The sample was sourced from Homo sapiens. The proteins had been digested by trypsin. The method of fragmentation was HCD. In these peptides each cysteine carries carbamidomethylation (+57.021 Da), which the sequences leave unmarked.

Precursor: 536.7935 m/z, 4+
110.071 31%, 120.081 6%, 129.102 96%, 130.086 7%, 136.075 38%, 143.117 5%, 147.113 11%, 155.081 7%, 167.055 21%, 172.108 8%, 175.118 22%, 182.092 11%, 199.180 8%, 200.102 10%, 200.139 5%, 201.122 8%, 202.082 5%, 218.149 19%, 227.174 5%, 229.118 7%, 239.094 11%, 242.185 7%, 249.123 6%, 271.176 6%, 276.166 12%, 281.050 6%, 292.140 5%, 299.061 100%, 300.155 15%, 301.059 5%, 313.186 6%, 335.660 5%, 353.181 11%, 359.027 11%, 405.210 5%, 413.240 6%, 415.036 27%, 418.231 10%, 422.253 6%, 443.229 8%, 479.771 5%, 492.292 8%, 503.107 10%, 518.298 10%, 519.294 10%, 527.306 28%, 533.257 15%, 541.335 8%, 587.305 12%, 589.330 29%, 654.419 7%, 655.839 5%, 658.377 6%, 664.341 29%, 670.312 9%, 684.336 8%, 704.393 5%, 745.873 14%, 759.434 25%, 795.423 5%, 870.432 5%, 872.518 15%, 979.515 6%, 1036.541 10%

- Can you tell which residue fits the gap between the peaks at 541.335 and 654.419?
  The gap amounts to 113.084; the matching residue is leucine or isoleucine (L/I) at residue mass 113.084.

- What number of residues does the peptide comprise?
  A total of 20 residues.

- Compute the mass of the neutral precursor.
  2143.145 Da; that is (m/z − 1.00728) times 4.

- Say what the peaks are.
  110.071 is immonium H | 129.102 is y1-H2O | 130.086 is y1-NH3 | 136.075 is immonium Y | 147.113 is y1 | 200.139 is y2-H2O | 201.122 is y2-NH3 | 218.149 is y2 | 242.185 is b2 | 292.140 is PGH internal | 300.155 is ADI internal | 335.660 is y6²⁺ | 413.240 is ADII internal | 418.231 is y4 | 443.229 is y13³⁺ | 492.292 is b14³⁺ | 533.257 is y5 | 541.335 is b5 | 587.305 is y11²⁺ | 654.419 is b6 | 664.341 is y13²⁺ | 670.312 is y6 | 745.873 is y14²⁺ | 979.515 is y9 | 1036.541 is y10

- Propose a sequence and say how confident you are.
  IKADIIYPGHGPVIHN(+0.98)AEAK, near certain, 99%

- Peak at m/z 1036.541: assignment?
  m/z 1036.541: y10, the last 10 residues (GPVIHNAEAK), charge 1+.

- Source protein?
  Endoribonuclease LACTB2 (LACTB2, Q53H82), residues 190 to 209.